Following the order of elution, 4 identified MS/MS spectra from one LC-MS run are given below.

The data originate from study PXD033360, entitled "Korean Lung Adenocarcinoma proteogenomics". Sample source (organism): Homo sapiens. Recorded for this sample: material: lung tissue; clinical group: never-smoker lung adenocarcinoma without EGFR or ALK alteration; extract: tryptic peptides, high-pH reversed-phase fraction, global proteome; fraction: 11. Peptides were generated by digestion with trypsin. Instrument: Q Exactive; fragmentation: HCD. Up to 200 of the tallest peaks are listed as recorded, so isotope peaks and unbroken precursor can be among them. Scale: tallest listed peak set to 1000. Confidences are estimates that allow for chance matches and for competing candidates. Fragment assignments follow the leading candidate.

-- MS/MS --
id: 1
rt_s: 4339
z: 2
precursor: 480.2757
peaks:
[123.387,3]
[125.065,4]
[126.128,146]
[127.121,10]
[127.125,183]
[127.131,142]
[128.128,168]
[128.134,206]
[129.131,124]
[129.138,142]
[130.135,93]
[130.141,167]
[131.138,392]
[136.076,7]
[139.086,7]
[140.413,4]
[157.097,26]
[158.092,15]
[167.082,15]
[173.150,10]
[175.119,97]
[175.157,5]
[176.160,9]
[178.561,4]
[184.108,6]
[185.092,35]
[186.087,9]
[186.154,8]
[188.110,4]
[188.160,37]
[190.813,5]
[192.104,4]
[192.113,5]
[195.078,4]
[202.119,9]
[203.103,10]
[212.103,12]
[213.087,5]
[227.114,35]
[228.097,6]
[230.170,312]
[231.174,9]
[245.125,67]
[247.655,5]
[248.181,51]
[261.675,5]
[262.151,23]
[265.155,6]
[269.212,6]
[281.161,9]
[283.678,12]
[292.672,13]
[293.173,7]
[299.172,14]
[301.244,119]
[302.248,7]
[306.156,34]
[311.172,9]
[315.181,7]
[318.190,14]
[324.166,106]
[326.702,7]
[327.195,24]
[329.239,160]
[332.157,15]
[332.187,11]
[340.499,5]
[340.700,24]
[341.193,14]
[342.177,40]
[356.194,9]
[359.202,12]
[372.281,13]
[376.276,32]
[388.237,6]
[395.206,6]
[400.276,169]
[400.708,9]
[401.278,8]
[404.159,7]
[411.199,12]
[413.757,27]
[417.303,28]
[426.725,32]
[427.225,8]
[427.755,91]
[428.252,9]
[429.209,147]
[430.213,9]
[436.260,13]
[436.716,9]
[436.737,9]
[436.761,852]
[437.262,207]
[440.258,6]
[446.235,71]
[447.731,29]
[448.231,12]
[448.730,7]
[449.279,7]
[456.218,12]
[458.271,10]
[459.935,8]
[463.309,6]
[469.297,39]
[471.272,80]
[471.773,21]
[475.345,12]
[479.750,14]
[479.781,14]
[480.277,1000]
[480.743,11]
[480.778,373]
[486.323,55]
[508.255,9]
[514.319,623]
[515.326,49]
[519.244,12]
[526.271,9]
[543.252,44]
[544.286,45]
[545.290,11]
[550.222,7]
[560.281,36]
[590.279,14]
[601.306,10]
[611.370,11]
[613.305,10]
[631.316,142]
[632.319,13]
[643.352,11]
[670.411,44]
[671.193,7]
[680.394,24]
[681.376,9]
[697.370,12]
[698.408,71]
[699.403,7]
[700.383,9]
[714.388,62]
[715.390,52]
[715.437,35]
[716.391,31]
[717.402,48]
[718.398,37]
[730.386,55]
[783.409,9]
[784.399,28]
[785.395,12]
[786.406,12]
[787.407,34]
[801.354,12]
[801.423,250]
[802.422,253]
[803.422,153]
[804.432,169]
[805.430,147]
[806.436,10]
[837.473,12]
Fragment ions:
  126.128 tag reporter
  127.121 tag reporter
  127.125 tag reporter
  127.131 tag reporter
  128.128 tag reporter
  128.134 tag reporter
  129.131 tag reporter
  129.138 tag reporter
  130.135 tag reporter
  130.141 tag reporter
  131.138 tag reporter
  230.170 intact tag
  231.174 intact tag iso1
  245.125 y2-NH3
  262.151 y2
  301.244 a1
  302.248 a1 iso1
  329.239 b1
  332.157 y3-NH3
  341.193 internal-PSR
  372.281 a2
  400.276 b2
  401.278 b2 iso1
  427.755 b6²⁺
  429.209 y4-NH3
  430.213 y4-NH3 iso1
  446.235 y4
  471.272 p-H2O²⁺
  471.773 p-H2O²⁺ iso1
  480.277 p²⁺
  480.778 p²⁺ iso1
  486.323 a3
  514.319 b3
  515.326 b3 iso1
  543.252 y5-NH3
  560.281 y5
  611.370 b4
  613.305 y6-H2O
  631.316 y6
  632.319 y6 iso1
  670.411 a5
  680.394 b5-H2O
  681.376 b5-NH3
  698.408 b5
  837.473 b6-NH3
Match: [+229.1629]-VANPSRS
Reliability: 0.99

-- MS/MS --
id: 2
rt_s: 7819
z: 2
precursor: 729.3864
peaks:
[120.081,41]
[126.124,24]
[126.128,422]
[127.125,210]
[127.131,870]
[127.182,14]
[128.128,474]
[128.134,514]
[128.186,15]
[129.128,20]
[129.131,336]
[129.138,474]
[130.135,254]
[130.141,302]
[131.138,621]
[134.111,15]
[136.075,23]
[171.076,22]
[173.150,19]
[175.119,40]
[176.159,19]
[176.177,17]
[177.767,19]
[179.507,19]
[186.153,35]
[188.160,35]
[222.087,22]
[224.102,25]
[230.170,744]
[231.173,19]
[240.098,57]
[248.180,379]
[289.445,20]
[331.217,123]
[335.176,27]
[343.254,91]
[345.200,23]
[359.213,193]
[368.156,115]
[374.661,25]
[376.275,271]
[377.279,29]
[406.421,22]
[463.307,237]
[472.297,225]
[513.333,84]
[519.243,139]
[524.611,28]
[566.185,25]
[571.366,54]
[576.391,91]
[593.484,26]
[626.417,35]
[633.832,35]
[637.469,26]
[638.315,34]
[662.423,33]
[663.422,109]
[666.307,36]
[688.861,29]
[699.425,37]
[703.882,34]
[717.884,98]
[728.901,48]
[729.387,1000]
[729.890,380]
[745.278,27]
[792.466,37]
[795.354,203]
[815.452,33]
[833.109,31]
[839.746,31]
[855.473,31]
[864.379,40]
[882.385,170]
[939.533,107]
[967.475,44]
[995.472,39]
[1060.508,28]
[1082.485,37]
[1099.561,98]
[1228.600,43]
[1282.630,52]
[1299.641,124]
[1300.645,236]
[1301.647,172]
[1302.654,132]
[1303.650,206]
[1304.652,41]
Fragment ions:
  120.081 Imm-F
  126.124 tag reporter
  126.128 tag reporter
  127.125 tag reporter
  127.131 tag reporter
  128.128 tag reporter
  128.134 tag reporter
  129.128 tag reporter
  129.131 tag reporter
  129.138 tag reporter
  130.135 tag reporter
  130.141 tag reporter
  131.138 tag reporter
  230.170 intact tag
  231.173 intact tag iso1
  331.217 a1
  359.213 b1
  376.275 y1
  377.279 y1 iso1
  463.307 y2
  519.243 b2
  576.391 y3
  638.315 a3
  663.422 y4
  666.307 b3
  729.387 p²⁺
  729.890 p²⁺ iso1
  792.466 y5
  795.354 b4
  864.379 b5-H2O
  882.385 b5
  939.533 y6
  967.475 a6
  995.472 b6
  1099.561 y7
Match: [+229.1629]-EC[+57.0215]FESLSK[+229.1629]
Reliability: 0.99

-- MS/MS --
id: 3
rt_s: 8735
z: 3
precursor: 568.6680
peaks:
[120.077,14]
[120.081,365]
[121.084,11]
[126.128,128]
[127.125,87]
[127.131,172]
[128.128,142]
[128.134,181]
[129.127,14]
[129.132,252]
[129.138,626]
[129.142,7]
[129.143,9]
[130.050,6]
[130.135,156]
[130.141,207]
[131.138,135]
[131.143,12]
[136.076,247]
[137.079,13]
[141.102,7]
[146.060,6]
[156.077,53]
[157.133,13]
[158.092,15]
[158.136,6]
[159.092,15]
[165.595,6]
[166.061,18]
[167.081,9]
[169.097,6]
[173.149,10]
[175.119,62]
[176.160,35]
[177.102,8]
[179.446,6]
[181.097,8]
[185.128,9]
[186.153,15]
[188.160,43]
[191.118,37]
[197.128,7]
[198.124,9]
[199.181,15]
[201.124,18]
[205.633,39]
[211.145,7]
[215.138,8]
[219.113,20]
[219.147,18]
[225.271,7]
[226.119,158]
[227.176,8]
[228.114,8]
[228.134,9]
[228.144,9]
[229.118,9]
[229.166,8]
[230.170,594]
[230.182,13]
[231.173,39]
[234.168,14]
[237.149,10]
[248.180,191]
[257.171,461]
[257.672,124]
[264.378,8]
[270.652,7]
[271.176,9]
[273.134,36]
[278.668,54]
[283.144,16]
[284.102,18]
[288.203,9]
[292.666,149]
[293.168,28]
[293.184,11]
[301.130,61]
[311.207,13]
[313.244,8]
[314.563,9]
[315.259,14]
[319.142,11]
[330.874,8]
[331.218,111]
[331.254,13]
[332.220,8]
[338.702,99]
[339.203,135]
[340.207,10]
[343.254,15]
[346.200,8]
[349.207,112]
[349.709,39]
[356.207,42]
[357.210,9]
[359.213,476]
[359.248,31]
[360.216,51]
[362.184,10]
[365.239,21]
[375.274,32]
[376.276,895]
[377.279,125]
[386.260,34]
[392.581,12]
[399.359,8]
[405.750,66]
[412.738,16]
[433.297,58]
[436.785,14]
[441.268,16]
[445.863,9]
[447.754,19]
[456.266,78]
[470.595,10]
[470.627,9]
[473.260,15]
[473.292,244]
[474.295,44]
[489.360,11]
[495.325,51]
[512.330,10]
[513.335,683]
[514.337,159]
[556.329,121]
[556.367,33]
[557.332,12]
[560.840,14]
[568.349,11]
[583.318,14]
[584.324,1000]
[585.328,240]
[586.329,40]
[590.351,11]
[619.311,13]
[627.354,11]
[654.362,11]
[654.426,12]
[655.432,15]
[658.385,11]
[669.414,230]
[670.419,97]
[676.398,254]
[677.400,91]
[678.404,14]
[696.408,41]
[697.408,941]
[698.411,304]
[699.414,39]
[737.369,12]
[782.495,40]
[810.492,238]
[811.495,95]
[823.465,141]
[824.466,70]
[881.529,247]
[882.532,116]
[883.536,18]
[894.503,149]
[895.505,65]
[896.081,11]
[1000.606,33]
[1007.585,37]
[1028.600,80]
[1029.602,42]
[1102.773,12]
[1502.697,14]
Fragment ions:
  120.081 Imm-F
  121.084 Imm-F iso1
  126.128 tag reporter
  127.125 tag reporter
  127.131 tag reporter
  128.128 tag reporter
  128.134 tag reporter
  129.127 tag reporter
  129.132 tag reporter
  129.138 tag reporter
  129.142 tag reporter
  129.143 tag reporter
  130.135 tag reporter
  130.141 tag reporter
  131.138 tag reporter
  131.143 tag reporter
  136.076 Imm-Y
  137.079 Imm-Y iso1
  157.133 internal-IA-CO
  185.128 internal-IA
  191.118 internal-AF-CO
  198.124 internal-PQ-CO
  199.181 internal-LI-CO
  219.113 internal-AF
  226.119 internal-PQ
  227.176 internal-LI
  230.170 intact tag
  231.173 intact tag iso1
  257.171 y2²⁺
  257.672 y2²⁺ iso1
  273.134 internal-YH-CO
  301.130 internal-YH
  331.218 a1
  332.220 a1 iso1
  338.702 y3²⁺
  339.203 internal-PQL
  340.207 internal-PQL iso1
  359.213 b1
  359.248 y1-NH3
  360.216 b1 iso1
  376.276 y1
  377.279 y1 iso1
  447.754 y5²⁺
  456.266 b2
  495.325 y2-H2O
  513.335 y2
  514.337 y2 iso1
  556.329 a3
  557.332 a3 iso1
  560.840 y7²⁺
  584.324 b3
  585.328 b3 iso1
  586.329 b3 iso2
  658.385 y3-H2O
  669.414 a4
  670.419 a4 iso1
  676.398 y3
  677.400 y3 iso1
  678.404 y3 iso2
  697.408 b4
  698.411 b4 iso1
  699.414 b4 iso2
  782.495 a5
  810.492 b5
  811.495 b5 iso1
  823.465 y4
  824.466 y4 iso1
  881.529 b6
  882.532 b6 iso1
  883.536 b6 iso2
  894.503 y5
  895.505 y5 iso1
  1000.606 a7
  1007.585 y6
  1028.600 b7
  1029.602 b7 iso1
Match: [+229.1629]-EPQLIAFYHK[+229.1629]
Reliability: 0.99

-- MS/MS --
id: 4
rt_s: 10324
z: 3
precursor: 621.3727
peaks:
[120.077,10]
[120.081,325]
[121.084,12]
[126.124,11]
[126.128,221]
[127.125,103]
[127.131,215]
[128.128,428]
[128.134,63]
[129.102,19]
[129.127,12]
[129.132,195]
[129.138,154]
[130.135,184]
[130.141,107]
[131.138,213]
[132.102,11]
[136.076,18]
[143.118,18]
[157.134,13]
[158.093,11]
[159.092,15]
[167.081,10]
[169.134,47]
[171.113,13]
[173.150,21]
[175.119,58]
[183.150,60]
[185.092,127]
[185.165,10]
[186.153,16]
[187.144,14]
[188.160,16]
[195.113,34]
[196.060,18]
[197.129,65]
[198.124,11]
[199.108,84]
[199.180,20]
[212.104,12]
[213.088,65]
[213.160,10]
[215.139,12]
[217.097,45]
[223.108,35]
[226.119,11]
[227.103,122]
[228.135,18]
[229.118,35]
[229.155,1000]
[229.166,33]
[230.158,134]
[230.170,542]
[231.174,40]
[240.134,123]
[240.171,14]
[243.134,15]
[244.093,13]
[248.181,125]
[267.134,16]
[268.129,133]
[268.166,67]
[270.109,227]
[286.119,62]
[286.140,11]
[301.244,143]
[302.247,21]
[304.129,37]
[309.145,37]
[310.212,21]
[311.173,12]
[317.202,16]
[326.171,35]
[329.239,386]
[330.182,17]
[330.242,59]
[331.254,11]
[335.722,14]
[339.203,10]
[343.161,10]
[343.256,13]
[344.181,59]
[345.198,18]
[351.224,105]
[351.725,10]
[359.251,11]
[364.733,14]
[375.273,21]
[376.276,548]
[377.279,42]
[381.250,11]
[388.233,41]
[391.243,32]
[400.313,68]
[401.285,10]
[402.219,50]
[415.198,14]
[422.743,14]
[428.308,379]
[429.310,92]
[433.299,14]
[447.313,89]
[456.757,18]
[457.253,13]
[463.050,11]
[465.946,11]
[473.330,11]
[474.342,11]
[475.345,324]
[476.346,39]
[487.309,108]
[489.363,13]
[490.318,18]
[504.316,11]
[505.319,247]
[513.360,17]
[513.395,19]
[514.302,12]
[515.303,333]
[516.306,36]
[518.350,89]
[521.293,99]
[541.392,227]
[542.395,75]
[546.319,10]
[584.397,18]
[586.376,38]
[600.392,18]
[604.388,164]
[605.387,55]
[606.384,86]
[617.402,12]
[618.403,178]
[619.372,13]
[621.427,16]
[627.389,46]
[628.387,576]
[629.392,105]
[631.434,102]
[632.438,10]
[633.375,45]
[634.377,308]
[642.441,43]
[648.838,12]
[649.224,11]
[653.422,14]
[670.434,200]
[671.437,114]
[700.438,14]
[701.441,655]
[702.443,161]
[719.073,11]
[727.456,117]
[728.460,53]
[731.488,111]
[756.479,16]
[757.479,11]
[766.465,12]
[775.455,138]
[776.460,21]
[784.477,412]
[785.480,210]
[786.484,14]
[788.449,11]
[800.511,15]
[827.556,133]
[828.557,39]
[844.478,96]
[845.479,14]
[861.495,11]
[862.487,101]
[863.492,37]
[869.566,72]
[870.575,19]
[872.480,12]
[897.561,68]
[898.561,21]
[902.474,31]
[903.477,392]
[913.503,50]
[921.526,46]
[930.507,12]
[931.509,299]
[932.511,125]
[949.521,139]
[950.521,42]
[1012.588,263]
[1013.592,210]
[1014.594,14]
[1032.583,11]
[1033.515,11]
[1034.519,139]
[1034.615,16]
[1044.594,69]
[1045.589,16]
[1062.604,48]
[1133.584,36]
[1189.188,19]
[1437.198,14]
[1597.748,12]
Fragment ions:
  120.081 Imm-F
  121.084 Imm-F iso1
  126.124 tag reporter
  126.128 tag reporter
  127.125 tag reporter
  127.131 tag reporter
  128.128 tag reporter
  128.134 tag reporter
  129.127 tag reporter
  129.132 tag reporter
  129.138 tag reporter
  130.135 tag reporter
  130.141 tag reporter
  131.138 tag reporter
  230.170 intact tag
  231.174 intact tag iso1
  310.212 internal-LVP
  317.202 a1
  326.171 internal-VPE
  345.198 b1
  351.224 y4²⁺
  351.725 y4²⁺ iso1
  359.251 y1-NH3
  376.276 y1
  377.279 y1 iso1
  402.219 b2
  475.345 y2
  476.346 y2 iso1
  487.309 a3
  515.303 b3
  516.306 b3 iso1
  586.376 y3-H2O
  600.392 a4
  604.388 y3
  605.387 y3 iso1
  628.387 b4
  629.392 b4 iso1
  701.441 y4
  702.443 y4 iso1
  775.455 b5
  776.460 b5 iso1
  800.511 y5
  844.478 b6-H2O
  845.479 b6-H2O iso1
  862.487 b6
  863.492 b6 iso1
  921.526 a7
  931.509 b7-H2O
  932.511 b7-H2O iso1
  949.521 b7
  950.521 b7 iso1
  1034.615 a8
  1044.594 b8-H2O
  1045.589 b8-H2O iso1
  1062.604 b8
Match: [+229.1629]-DGIIFSSLVPEVK[+229.1629]
Reliability: 0.99
Probably co-isolated: [+229.1629]-SFGLPGDMVLLEK[+229.1629]/3 at m/z 622.03, with y2 505.319, b3 521.293, y3 618.403, b4 634.377, y4 731.488, b6 788.449, b7 903.477, b8 1034.519, b9 1133.584